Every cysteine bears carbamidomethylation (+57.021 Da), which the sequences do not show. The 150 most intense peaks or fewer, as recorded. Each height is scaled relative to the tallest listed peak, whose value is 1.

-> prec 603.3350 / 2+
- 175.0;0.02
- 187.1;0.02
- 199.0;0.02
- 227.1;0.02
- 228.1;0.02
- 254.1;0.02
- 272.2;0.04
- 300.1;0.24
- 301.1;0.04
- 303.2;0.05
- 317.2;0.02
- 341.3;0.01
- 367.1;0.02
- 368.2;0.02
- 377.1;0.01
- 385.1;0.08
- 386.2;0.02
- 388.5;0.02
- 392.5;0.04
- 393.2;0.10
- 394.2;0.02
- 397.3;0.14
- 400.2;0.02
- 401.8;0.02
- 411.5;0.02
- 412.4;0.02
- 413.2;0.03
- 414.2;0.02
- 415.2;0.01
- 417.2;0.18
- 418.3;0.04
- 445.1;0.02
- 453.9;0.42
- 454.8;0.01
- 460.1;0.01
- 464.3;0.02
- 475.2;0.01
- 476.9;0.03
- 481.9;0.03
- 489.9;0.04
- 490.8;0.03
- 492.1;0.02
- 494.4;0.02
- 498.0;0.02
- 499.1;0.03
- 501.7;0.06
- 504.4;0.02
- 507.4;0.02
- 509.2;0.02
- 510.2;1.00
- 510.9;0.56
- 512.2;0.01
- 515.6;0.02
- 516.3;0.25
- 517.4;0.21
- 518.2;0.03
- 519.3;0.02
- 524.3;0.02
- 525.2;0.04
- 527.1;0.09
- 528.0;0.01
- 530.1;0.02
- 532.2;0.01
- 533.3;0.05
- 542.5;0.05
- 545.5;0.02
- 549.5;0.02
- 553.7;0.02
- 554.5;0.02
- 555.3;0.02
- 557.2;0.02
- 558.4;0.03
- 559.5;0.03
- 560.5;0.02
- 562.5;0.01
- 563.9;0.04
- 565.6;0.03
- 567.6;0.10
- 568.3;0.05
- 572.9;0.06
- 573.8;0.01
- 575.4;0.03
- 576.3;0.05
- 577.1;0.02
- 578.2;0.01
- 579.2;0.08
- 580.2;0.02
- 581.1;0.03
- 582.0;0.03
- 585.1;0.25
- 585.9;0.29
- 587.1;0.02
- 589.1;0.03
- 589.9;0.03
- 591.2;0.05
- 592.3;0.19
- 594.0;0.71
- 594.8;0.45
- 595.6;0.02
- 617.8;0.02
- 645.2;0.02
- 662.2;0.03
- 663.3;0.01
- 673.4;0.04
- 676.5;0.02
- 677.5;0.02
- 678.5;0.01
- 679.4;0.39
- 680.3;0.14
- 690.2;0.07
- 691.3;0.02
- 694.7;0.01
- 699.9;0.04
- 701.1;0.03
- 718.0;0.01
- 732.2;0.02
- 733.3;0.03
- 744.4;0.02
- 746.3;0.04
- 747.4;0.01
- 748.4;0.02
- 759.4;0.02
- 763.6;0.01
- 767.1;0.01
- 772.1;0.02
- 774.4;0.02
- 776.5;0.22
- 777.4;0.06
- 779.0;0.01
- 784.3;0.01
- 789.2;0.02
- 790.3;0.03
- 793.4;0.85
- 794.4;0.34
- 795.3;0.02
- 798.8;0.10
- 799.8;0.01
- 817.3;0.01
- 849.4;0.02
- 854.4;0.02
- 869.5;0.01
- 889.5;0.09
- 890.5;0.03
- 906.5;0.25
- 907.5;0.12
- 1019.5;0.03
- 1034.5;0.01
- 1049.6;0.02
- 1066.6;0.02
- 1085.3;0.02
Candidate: ADIINYVNKR 99%
Modified residues: none | Calculated monoisotopic mass: 1204.6564 Da | Mass error: -0.8 ppm | Matched intensity: 53% | From protein: Uncharacterized protein (CHLRE_07g321400v5, A0A2K3DJ22) | Position in protein: 236-245 | Residues whose order the peaks leave open: A1-D2, K9-R10
Labelled peaks: a3 = 272.2, b3 = 300.1, y2 = 303.2, a4 = 385.1, y6^2+ = 397.3, y3-17 = 400.2, b4 = 413.2, y3 = 417.2, y3 M+1 = 418.3, y7^2+ = 453.9, y8^2+ or b5-17 = 510.2, y4 = 516.3, parent-18^2+ = 594.0, y5 = 679.4, y5 M+1 = 680.3, b6 = 690.2, b6 M+1 = 691.3, y6-17 = 776.5, y6-17 M+1 = 777.4, y6 = 793.4, y6 M+1 = 794.4, y7-17 = 889.5, y7-17 M+1 = 890.5, y7 = 906.5, y7 M+1 = 907.5, y8 = 1019.5

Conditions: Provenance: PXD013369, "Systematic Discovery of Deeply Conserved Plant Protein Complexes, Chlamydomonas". Sample origin: Chlamydomonas reinhardtii. Sample conditions: run type: fraction series; strain: UTEX 2337 (cell wall-less); material: whole cells; extract: nuclear extract (CelLytic PN kit); method: size exclusion fractionation (BioSep-SEC-s4000), Orbitrap Fusion; fraction: 14. Digestion enzyme: trypsin. Low-resolution MS/MS; allow 0.5 m/z on fragment masses.